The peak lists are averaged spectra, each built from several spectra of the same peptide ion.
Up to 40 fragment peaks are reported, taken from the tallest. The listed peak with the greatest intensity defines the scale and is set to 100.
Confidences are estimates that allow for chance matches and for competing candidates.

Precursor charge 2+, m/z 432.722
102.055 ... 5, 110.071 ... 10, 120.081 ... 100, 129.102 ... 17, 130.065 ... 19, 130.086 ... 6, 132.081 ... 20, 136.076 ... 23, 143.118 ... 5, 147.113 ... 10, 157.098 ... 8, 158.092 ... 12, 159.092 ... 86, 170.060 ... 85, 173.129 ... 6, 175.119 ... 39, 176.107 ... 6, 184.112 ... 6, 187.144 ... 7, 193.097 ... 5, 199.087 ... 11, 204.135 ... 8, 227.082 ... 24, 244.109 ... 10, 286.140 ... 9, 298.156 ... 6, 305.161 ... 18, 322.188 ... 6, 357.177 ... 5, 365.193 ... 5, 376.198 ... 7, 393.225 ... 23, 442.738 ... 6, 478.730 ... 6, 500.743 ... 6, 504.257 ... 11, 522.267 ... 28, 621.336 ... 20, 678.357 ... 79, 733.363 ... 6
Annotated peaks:
y1 +R 175.119
y2 +F 322.188
y3 +A 393.225
y4 +E 522.267
y5 +V 621.336
y6 +G 678.357
b2 +WG 244.109
y1-NH3 158.092
y2-NH3 305.161
y3-NH3 376.198
y4-H2O 504.257
GV-CO internal 129.102
GV internal 157.098
GVE internal 286.140
GVEA internal 357.177
imm. E 102.055
imm. F 120.081
imm. W 159.092
Proposed peptide: WGVEAFR (0.99)
PTMs: none
Molecular formula: C41H57N11O10
Share of listed intensity explained: 63%
Protein: 5-methyltetrahydropteroyltriglutamate--homocysteine methyltransferase (metE, P25665)
Location: 620-626
Order not shown by the fragments: none

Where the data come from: Organism: Escherichia coli. Fragmentation was done with HCD.